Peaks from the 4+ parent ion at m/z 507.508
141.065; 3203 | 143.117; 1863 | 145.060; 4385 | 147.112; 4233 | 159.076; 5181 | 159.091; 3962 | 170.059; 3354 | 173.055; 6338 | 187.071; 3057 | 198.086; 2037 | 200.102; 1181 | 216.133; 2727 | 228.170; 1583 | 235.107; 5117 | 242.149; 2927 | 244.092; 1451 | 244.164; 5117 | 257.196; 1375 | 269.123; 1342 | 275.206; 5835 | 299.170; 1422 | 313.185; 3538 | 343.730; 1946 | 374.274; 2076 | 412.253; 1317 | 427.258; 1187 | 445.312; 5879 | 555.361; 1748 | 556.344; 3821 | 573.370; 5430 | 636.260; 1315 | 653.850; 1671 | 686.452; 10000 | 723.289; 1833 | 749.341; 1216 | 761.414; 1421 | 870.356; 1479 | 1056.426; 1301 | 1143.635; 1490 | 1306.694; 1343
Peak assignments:
y1 147.112
y2 275.206
y3 374.274
y4 445.312
y5 573.370
y6 686.452
y6++ 343.730
y11 1143.635
y12 1306.694
y12++ 653.850
y14++ 761.414
b2 173.055
b3 244.092
b10 1056.426
y2-H2O 257.196
y5-NH3 556.344
a2 145.060
internal DA-CO 159.076
internal DA 187.071
internal QA 200.102
internal SK 216.133
internal VK 228.170
internal FS 235.107
internal LQ 242.149
internal QAV 299.170
internal LQA 313.185
internal GILQ 412.253
Rank 1: GDADFSKYGDDGILQAVKK
Chance of being right: 99%
Could also be: n/a
Modified residues: none | Monoisotopic mass: 2026.0007 Da | Matched intensity: 75% | Bond coverage: 12 of 18 | Protein match: Iron starvation induced protein (ISIP2A, B7FYL2) | Species: Phaeodactylum tricornutum | Order not shown by the fragments: G1-D2, D4-F5, S6-K7, G9-D10, D11-I13

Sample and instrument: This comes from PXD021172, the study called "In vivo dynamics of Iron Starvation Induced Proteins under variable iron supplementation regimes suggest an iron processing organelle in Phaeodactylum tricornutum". Material from Phaeodactylum tricornutum was analysed. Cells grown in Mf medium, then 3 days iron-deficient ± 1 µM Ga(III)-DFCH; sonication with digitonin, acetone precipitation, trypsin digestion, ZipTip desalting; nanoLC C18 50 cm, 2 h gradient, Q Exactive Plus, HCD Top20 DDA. Recorded for this sample: material: cells. Cleaved with trypsin. The instrument was Q Exactive Plus.